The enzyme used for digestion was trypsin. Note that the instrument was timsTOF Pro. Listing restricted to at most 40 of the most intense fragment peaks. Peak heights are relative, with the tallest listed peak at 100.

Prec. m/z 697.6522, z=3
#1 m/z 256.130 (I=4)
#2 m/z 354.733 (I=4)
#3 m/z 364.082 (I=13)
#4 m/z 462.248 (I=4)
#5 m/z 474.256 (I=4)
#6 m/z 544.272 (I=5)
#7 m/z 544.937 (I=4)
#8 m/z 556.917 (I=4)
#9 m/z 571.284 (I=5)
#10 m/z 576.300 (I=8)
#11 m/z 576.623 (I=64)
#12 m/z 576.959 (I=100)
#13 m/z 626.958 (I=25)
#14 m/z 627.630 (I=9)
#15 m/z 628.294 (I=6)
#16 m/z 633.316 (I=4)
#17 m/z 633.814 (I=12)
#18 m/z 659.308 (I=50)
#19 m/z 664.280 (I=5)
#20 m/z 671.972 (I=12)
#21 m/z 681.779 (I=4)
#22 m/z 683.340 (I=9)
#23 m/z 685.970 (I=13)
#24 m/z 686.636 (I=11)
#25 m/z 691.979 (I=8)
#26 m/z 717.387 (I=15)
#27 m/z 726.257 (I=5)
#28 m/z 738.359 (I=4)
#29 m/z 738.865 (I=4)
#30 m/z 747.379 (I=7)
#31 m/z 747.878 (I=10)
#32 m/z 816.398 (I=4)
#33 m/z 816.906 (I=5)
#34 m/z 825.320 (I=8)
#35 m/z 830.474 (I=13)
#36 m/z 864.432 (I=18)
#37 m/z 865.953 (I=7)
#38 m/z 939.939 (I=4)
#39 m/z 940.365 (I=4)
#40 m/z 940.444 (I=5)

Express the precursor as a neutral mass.
2089.935 Da, the result of (m/z minus 1.00728) times 3.

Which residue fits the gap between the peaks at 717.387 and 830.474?
A difference of 113.087 is observed; it matches leucine or isoleucine (L/I), residue mass 113.084.

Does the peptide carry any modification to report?
Yes, specifically trioxidation on C3 and propionamide on C9.

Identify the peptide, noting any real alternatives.
DPC[+47.9847]PHQVDC[+71.0371]FLSRPTEK
Estimated probability: 90%

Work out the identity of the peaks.
576.96 -> y14+++ isotope, 576.62 -> y14+++, 659.31 -> y16+++, 626.96 -> y15+++, 864.43 -> y14++, 717.39 -> y6, 830.47 -> y7, 364.08 -> b3, 633.81 -> y10++, 747.88 -> y12++ isotope, 683.34 -> y11++, 825.32 -> b7, 576.30 -> y9++, 691.98 -> p-NH3+++, 747.38 -> y12++, 940.44 -> y15++ isotope, 726.26 -> b6, 939.94 -> y15++, 462.25 -> PHQV internal, 738.87 -> y12-NH3++, 940.37 -> b8, 738.36 -> y12-H2O++, 474.26 -> y4